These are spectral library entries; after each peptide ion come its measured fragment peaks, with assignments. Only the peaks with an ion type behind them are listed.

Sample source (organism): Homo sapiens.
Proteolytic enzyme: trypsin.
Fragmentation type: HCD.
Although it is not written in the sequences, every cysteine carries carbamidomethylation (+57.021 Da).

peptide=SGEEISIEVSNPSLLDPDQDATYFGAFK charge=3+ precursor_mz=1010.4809
145.061 | 5 b2
147.113 | 7 y1
167.081 | 10 internal PS-H2O
185.092 | 13 internal PS
201.123 | 5 internal IS
213.087 | 9 internal DP
259.092 | 9 internal EE
274.103 | 13 b3
280.165 | 8 internal PSL-H2O
294.181 | 15 y2
298.175 | 8 internal PSL
316.115 | 7 internal GEE
330.167 | 6 internal EIS
341.145 | 9 internal PDQ
342.201 | 5 internal IEV
365.217 | 6 y3
385.135 | 9 b4-H2O
403.145 | 31 b4
422.238 | 25 y4
488.234 | 11 a5
516.228 | 25 b5
526.286 | 48 internal PSLLD
569.308 | 25 y5
585.249 | 30 b6-H2O
603.260 | 12 b6
671.312 | 5 y12-H2O^2
671.806 | 7 y12-NH3^2
680.313 | 63 y12^2
698.332 | 17 b7-H2O
716.345 | 8 b7
737.827 | 8 y13^2
827.375 | 10 b8-H2O
833.419 | 17 y7
845.386 | 14 b8
904.454 | 22 y8
926.441 | 8 b9-H2O
942.953 | 18 y17^2
944.456 | 17 b9
1013.475 | 5 b10-H2O
1019.483 | 21 y9
1127.523 | 10 b11-H2O
1130.517 | 7 y10-NH3
1145.535 | 6 b11
1147.537 | 14 y10
1262.567 | 14 y11
1311.596 | 5 b13-H2O
1312.606 | 5 b13-H2O+i
1342.600 | 5 y12-NH3
1359.620 | 100 y12
1474.648 | 37 y13
1587.722 | 11 y14
Probability correct: 99%

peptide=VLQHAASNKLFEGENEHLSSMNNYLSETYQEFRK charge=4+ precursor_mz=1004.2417
110.072 | 19 immonium H
136.077 | 56 immonium Y
185.166 | 16 a2
213.161 | 18 b2
341.220 | 21 b3
450.287 | 29 y3
478.280 | 22 b4
549.321 | 27 b5
579.326 | 15 y4
594.290 | 22 y9^2
620.354 | 15 b6
707.389 | 34 b7
851.083 | 35 b23^3
851.410 | 80 b23^3+i
870.454 | 35 y6
884.437 | 17 b16^2
905.425 | 17 b24^3
905.758 | 44 b24^3+i
946.942 | 20 y15-NH3^2
952.962 | 17 b17^2
971.503 | 38 y7
998.976 | 28 y16^2
999.977 | 51 p-NH3^4
1000.230 | 88 p-NH3^4+i
1000.478 | 97 p-NH3^4+2i
1009.514 | 25 b18^2
1100.542 | 32 y8
1169.544 | 14 y9-H2O
1187.577 | 100 y9
1219.082 | 20 b22^2
1276.099 | 20 b23^2
1300.653 | 47 y10
1357.649 | 15 b24^2
Probability correct: 99%